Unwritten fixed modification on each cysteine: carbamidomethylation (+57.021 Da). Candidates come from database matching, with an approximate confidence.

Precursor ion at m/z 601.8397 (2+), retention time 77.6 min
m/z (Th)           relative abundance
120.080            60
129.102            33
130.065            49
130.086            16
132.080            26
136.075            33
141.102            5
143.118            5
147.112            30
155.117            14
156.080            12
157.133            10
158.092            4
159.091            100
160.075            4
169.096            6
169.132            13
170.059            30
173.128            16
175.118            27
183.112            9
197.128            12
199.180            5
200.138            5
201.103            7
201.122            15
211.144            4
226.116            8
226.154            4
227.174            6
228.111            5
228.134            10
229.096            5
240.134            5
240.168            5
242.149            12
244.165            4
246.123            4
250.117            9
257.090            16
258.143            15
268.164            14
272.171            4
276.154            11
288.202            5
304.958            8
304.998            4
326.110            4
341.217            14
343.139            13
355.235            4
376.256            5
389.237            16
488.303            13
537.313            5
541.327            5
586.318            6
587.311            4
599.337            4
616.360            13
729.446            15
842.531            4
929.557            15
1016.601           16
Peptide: WSSLLQVIEK (near certain)
Modified residues: none; Precursor error: -4.8 ppm; From protein: E3 ubiquitin-protein ligase listerin (Ltn1, Q6A009); Order not fixed by the main ion series: none
Ion assignments:
159.09  immonium W
129.10  y1-H2O
147.11  y1
1016.60  y9
130.09  y1-NH3
389.24  y3
929.56  y8
258.14  y2-H2O
729.45  y6
341.22  internal LQV
343.14  b3-H2O
488.30  y4
616.36  y5
276.15  y2
842.53  y7
587.31  b5
599.34  y5-NH3
246.12  a2

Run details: The sample was obtained from Mus musculus. Sample conditions: material: male germ cells; fraction: fraction 4. Protein digestion was performed with trypsin. MS instrument: Q Exactive HF | fragmentation: HCD.